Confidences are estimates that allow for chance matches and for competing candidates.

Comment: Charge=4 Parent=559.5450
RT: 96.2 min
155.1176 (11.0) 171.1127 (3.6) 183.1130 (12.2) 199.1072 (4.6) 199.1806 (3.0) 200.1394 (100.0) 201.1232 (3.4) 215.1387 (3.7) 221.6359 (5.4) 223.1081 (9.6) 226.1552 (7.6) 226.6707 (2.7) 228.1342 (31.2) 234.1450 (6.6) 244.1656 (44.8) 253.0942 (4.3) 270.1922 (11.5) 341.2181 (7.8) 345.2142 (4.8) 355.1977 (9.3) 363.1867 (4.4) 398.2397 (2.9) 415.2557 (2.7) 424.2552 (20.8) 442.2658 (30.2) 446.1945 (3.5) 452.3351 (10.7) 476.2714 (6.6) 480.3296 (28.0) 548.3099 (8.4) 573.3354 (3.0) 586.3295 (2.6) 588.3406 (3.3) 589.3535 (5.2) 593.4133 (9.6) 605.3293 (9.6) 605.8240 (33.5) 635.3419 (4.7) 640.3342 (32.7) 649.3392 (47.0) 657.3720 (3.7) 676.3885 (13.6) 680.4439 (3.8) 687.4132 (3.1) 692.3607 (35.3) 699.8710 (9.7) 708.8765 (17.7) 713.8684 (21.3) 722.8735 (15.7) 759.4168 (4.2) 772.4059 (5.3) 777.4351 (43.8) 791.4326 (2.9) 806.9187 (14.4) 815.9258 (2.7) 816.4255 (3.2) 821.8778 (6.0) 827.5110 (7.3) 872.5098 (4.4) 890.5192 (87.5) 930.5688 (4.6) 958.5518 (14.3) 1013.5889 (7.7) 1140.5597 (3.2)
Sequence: RLPILSFMHDSFVSYPTPK (prob. 0.99)
PTMs: none | Monoisotopic mass: 2234.1558 Da | Intensity explained: 52% | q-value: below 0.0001 | Observed mass: 2234.151 Da
Fragment matches:
155.1176 (11.0) [?] 171.1127 (3.6) [internal PT-CO] 183.1130 (12.2) [internal LS-H2O] 199.1072 (4.6) [internal PT] 199.1806 (3.0) [?] 200.1394 (100.0) [?] 201.1232 (3.4) [internal LS] 215.1387 (3.7) [?] 221.6359 (5.4) [y4^2] 223.1081 (9.6) [?] 226.1552 (7.6) [y2-H2O] 226.6707 (2.7) [?] 228.1342 (31.2) [?] 234.1450 (6.6) [?] 244.1656 (44.8) [y2] 253.0942 (4.3) [internal HD] 270.1922 (11.5) [b2] 341.2181 (7.8) [?] 345.2142 (4.8) [y3] 355.1977 (9.3) [?] 363.1867 (4.4) [?] 398.2397 (2.9) [?] 415.2557 (2.7) [?] 424.2552 (20.8) [y4-H2O] 442.2658 (30.2) [y4] 446.1945 (3.5) [?] 452.3351 (10.7) [a4] 476.2714 (6.6) [?] 480.3296 (28.0) [b4] 548.3099 (8.4) [b9^2] 573.3354 (3.0) [?] 586.3295 (2.6) [?] 588.3406 (3.3) [?] 589.3535 (5.2) [?] 593.4133 (9.6) [b5] 605.3293 (9.6) [y5] 605.8240 (33.5) [b10^2] 635.3419 (4.7) [?] 640.3342 (32.7) [b11-H2O^2] 649.3392 (47.0) [b11^2] 657.3720 (3.7) [?] 676.3885 (13.6) [?] 680.4439 (3.8) [b6] 687.4132 (3.1) [?] 692.3607 (35.3) [y6] 699.8710 (9.7) [?] 708.8765 (17.7) [?] 713.8684 (21.3) [b12-H2O^2] 722.8735 (15.7) [b12^2] 759.4168 (4.2) [?] 772.4059 (5.3) [b13^2] 777.4351 (43.8) [?] 791.4326 (2.9) [y7] 806.9187 (14.4) [b14-H2O^2] 815.9258 (2.7) [b14^2] 816.4255 (3.2) [b14^2 13C] 821.8778 (6.0) [y14^2] 827.5110 (7.3) [b7] 872.5098 (4.4) [?] 890.5192 (87.5) [?] 930.5688 (4.6) [?] 958.5518 (14.3) [b8] 1013.5889 (7.7) [?] 1140.5597 (3.2) [y10]

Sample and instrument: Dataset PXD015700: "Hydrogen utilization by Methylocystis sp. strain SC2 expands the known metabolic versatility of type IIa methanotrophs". The specimen is from Methylocystis hydrogenophila. The sample: strain: SC2; material: cells. Digestion enzyme: trypsin. Spectrometer: Q Exactive.